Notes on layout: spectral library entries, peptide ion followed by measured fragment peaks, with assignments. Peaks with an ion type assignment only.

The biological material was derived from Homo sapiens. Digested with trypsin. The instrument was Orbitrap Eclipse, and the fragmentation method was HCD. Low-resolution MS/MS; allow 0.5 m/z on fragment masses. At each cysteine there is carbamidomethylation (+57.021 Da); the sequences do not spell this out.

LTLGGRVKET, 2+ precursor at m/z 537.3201
[120.12, 1.000] [y1];
[187.19, 0.238] [a2];
[215.15, 0.142] [b2];
[377.20, 0.279] [y3];
[476.33, 0.100] [y4];
[689.38, 0.171] [y6];
[746.49, 0.257] [y7];
[747.49, 0.107] [y7 iso1];
[859.51, 0.219] [y8];
[860.54, 0.101] [y8 iso1]
Confidence: confident, 99%